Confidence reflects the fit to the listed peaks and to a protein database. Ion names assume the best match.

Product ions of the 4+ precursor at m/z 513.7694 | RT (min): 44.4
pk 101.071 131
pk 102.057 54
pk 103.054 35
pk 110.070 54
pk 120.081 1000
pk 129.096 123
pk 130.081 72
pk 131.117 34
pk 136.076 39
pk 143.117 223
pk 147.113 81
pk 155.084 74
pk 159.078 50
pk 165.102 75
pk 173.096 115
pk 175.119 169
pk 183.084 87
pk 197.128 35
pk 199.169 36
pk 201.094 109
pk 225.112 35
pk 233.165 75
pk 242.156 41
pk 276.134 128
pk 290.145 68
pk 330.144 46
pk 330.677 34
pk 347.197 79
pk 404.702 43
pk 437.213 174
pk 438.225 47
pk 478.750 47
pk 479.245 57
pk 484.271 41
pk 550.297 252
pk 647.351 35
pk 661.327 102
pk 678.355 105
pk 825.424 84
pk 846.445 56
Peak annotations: y1 +K = 147.113, y5 = 647.351, y7 +AQ = 846.445, y8-H2O^2 = 478.750, y8-NH3^2 = 479.245, a1 = 143.117, immonium Q = 101.071, immonium H = 110.070, immonium F = 120.081, immonium Y = 136.076
Best match: [+57.0215]-IKDEFQFLQAQYHSLK
Chance of being right: 0.30
Next best: none close

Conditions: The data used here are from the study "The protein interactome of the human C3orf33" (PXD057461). Biological source: Homo sapiens. Sample details: strain: U2OS; material: cells; genotype: stable expression of 3xFlag-tagged C3orf33; treatment: anti-Flag affinity purification; medium: DMEM high glucose with 10% FBS; extract: anti-Flag bead eluate (3xFlag peptide competition). The protein sample was treated with trypsin for digestion. Acquisition was done on Q Exactive.